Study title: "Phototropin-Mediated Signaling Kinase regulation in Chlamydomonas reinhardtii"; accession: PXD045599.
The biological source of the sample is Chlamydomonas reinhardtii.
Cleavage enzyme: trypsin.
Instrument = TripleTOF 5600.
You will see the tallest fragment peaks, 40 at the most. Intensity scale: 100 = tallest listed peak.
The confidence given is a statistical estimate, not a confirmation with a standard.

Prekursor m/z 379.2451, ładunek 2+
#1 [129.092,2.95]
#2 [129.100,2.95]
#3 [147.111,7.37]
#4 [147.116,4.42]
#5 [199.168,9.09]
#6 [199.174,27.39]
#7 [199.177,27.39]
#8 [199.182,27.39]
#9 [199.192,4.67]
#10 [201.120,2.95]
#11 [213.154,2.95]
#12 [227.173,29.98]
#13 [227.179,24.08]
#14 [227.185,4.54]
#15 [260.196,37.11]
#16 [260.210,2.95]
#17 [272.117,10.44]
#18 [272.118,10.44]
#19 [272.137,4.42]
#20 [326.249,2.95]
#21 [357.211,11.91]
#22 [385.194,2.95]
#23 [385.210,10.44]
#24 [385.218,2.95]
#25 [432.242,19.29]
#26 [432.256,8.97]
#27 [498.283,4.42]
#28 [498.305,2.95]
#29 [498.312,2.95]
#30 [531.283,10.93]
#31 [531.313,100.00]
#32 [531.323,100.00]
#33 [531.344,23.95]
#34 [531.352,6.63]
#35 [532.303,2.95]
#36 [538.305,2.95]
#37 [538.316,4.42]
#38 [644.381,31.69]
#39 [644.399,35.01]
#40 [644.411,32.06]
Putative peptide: ILVGDIK, probability 98%
Elemental formula: C35H64N8O10
Calculated monoisotopic mass: 756.4745 Da
Error: +1.5 ppm
Share of listed intensity explained: 42%
Taxon: Chlamydomonas reinhardtii
Neutral mass: 756.476 Da
Fragment annotation:
129.100  y1-18
147.111  y1
199.182  a2
227.173  b2
260.196  y2
326.249  b3
357.211  y3-18
432.242  y4
498.283  b5
531.313  y5
644.399  y6